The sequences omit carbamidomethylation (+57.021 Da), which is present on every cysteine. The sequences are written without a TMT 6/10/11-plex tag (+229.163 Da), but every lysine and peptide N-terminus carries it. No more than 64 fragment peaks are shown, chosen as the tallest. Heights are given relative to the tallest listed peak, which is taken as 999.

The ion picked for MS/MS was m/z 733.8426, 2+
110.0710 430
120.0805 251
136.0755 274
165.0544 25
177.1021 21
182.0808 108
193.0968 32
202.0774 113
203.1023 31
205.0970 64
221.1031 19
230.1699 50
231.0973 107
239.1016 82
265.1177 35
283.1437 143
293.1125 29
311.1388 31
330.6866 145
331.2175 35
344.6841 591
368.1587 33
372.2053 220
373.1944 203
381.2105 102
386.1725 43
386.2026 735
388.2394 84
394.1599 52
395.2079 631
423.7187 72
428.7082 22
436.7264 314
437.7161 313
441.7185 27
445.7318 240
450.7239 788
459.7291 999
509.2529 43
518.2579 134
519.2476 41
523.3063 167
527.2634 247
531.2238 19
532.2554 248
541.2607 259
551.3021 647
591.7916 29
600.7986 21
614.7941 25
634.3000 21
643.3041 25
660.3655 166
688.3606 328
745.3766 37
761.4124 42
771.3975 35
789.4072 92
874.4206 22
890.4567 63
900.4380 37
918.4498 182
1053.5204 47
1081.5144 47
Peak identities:
ion	m/z
Imm-H	110.07
Imm-F	120.08
Imm-Y	136.08
internal FG-CO	177.10
y1	182.08
internal TE-CO	203.10
internal FG	205.10
whole tag	230.17
internal TE	231.10
y2	239.10
internal EY-CO	265.12
internal YF-CO	283.14
internal EY	293.11
internal YF	311.14
b1	331.22
y3-H2O	368.16
y3	386.17
b5-H2O^2	386.20
b2	388.24
internal TEY	394.16
b5^2	395.21
b6-H2O^2	450.72
b6^2	459.73
a3	523.31
y8-H2O^2	531.22
b7-H2O^2	532.26
b7^2	541.26
b3	551.30
b8^2	614.79
b9-H2O^2	634.30
b9^2	643.30
a4	660.37
b4	688.36
a5	761.41
b5-H2O	771.40
b5	789.41
a6	890.46
b6-H2O	900.44
b6	918.45
a7	1053.52
b7	1081.51
First choice: TGYHTEYFGY, probability 0.99
Calculated monoisotopic mass: 1465.6717 Da | Cleavages seen: 9 of 9 | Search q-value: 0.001 | Residues the ladder does not order: none

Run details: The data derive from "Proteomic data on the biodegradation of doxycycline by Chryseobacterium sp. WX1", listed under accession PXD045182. Taxonomy: Chryseobacterium sp. P567. Experimental condition: strain: WX1; material: cells; time: 24 h; medium: doxycycline degradation medium. The enzyme used for digestion was trypsin. The instrument in this experiment was Orbitrap Exploris 480; ions were fragmented by HCD.